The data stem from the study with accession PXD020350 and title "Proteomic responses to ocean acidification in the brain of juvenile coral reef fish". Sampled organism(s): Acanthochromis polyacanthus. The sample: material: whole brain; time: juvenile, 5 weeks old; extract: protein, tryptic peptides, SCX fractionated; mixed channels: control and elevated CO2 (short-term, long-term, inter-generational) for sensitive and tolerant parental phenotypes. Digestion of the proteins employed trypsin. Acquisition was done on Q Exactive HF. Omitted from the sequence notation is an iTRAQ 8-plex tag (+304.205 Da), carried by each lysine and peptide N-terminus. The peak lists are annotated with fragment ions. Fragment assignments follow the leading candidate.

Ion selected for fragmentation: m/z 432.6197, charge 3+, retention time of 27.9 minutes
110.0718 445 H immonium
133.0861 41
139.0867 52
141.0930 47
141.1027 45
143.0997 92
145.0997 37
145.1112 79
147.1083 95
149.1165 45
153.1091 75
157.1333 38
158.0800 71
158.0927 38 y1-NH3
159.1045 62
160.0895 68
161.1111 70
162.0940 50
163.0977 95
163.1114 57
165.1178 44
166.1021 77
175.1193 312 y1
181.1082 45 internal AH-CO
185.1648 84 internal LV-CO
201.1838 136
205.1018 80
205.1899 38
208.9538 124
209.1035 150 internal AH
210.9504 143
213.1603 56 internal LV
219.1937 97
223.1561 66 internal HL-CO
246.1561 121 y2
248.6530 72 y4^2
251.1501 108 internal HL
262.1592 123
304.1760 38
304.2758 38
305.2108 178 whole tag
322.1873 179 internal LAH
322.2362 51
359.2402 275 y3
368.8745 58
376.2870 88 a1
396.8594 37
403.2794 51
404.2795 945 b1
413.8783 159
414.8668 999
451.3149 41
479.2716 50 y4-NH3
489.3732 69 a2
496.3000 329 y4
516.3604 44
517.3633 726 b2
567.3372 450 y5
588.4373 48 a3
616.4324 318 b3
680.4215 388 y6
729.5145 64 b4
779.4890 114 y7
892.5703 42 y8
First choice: VLVLAHLAR (prob. 99%)
Formula: C53[13C]7H106N17[15N]O13
Calculated monoisotopic mass: 1294.8392 Da
Backbone bonds with an ion: 8 of 8
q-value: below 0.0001
Protein: SEC63 homolog, protein translocation regulator (A0A3Q1GTU3)
Residues: 291-299
Species: Acanthochromis polyacanthus